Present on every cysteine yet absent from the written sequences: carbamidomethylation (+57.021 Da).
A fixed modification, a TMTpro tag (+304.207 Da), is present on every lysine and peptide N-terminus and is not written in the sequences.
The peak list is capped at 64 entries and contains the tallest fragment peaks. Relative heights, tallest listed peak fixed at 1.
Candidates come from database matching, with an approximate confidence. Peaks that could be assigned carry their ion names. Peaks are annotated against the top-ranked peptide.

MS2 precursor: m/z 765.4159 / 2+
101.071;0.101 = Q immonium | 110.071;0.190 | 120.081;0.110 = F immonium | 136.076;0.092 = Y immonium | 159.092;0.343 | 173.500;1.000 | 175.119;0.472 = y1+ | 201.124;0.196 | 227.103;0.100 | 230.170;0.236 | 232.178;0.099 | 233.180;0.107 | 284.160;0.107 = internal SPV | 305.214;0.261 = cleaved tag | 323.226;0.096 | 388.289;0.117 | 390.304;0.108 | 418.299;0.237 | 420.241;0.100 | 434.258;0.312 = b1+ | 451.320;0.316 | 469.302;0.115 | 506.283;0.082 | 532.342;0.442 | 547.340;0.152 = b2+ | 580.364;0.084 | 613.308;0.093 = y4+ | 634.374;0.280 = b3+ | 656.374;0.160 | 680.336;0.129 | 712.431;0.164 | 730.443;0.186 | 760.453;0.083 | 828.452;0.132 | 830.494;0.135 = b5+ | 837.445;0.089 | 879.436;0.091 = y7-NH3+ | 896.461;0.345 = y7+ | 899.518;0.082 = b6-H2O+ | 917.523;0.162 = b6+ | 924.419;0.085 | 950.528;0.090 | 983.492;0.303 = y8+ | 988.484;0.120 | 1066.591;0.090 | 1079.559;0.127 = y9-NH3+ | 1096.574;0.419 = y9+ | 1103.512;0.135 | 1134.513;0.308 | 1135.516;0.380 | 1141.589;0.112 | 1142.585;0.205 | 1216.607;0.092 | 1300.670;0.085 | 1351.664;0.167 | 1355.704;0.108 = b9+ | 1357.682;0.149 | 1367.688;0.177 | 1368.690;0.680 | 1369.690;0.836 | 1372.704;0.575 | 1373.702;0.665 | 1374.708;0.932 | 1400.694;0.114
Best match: ELSPVSFQYR
Estimated probability: 99%
Lower-ranked matches: nothing close
Mods: only the fixed ones | Elemental formula: C64[13C]7H109N15[15N]2O20 | Theoretical neutral mass: 1528.8210 Da | Error: -2.5 ppm | Share of listed intensity explained: 26% | Backbone bonds with an ion: 6 of 9 | Measured neutral mass: 1528.817 Da

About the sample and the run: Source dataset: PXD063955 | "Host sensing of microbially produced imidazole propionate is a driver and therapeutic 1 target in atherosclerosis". Source organism: Mus musculus. Proteolysis: trypsin. Instrument: Orbitrap Fusion; fragmentation: HCD.